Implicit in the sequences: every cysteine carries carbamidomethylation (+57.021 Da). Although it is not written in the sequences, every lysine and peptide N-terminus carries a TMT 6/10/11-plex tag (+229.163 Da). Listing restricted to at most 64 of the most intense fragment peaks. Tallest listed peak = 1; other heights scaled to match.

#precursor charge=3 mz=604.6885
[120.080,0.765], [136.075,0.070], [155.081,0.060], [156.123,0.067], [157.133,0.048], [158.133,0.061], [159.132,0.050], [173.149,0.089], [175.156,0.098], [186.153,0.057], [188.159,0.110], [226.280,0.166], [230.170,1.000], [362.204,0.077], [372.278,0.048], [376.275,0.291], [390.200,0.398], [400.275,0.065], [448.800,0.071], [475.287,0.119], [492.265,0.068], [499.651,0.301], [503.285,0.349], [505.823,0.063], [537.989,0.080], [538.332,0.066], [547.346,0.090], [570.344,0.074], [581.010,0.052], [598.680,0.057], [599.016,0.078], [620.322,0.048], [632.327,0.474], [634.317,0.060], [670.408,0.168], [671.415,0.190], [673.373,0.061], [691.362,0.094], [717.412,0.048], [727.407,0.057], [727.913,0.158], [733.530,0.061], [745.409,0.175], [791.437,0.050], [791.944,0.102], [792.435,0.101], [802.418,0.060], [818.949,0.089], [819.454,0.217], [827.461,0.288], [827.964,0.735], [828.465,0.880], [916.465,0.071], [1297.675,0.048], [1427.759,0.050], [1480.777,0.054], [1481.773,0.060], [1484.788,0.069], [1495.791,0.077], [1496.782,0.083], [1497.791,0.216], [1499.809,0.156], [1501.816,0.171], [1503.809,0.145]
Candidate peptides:
- LQSDNEYKK (prob. 90%)
Elemental formula: C72[13C]12H137N16[15N]3O24
Monoisotopic mass: 1811.0397 Da
Precursor error: +2.2 ppm
Intensity explained: 18%
Cleavages seen: 4 of 8
Protein's organism: Homo sapiens
Precursor neutral mass: 1811.044 Da
Residues the ladder does not order: L1-D4, N5-E6
Annotation: 376.28 (y1) | 733.53 (y2) | 448.80 (y3^2) | 570.34 (y5^2) | 673.37 (b4) | 916.47 (b6) | 598.68 (p-18^3) | 599.02 (p-17^3) | 136.08 (immonium Y) | 230.17 (intact tag)

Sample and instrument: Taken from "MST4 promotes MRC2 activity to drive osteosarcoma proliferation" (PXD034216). Sampled organism(s): Homo sapiens. Sample conditions: strain: SaOS-2; material: osteosarcoma cells; tmt mix: MST4 overexpression and empty vector control, three replicates each. Digestion was done with trypsin. Mass spectrometer Orbitrap Fusion, fragmentation HCD.